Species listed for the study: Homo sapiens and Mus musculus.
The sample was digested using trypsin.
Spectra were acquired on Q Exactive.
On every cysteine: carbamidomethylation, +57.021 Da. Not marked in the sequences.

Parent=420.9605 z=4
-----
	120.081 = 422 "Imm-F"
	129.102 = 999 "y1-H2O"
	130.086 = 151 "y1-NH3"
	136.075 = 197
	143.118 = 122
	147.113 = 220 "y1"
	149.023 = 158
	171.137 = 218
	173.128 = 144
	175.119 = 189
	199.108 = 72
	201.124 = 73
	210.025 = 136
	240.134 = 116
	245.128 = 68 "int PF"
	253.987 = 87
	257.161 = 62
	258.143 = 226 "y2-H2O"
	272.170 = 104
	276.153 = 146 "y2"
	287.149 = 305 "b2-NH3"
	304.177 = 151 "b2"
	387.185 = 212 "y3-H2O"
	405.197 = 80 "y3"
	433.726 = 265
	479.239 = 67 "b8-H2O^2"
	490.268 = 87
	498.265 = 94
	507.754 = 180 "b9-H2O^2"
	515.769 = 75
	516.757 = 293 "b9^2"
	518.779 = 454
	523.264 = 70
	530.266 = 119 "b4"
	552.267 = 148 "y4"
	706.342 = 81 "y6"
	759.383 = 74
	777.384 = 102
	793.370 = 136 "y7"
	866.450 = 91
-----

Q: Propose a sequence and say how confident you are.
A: FRPEETKSGPFEEK
Match confidence: very high

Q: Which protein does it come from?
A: Large ribosomal subunit protein uL2m (MRPL2, Q5T653, Homo sapiens), residues 112 to 125.